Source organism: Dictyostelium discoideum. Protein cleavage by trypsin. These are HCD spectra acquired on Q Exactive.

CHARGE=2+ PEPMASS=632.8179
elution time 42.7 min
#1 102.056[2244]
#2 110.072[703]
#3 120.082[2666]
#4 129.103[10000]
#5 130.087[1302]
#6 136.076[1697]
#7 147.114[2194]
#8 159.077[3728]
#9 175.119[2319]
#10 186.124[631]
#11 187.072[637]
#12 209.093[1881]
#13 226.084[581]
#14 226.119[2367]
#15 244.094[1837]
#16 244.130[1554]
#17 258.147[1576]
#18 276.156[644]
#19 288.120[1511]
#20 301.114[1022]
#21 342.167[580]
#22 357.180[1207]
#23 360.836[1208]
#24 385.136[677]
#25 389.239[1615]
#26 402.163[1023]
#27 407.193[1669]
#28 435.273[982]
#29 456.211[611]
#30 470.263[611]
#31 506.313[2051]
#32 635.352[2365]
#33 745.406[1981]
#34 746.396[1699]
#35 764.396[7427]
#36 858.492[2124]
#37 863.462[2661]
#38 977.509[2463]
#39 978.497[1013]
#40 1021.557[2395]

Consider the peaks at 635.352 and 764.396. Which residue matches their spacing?
The match is glutamate (E): gap 129.044, residue mass 129.043.

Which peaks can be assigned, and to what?
175.119 y1, 435.273 y3, 506.313 y4, 635.352 y5, 764.396 y6, 863.462 y7, 977.509 y8, 159.077 b2, 288.120 b3, 402.163 b4, 385.136 b4-NH3, 187.072 internal GE, 226.084 internal EN-H2O, 244.094 internal EN, 301.114 internal GEN, 102.056 imm. E, 120.082 imm. F

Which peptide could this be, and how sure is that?
1. TGENVEEAFLR	0.99
Likely interfering peptide: DKYINELLEK (2+), giving 147.114 y1, 244.130 b2, 276.156 y2, 389.239 y3, 407.193 b3, 745.406 y6, 858.492 y7, 1021.557 y8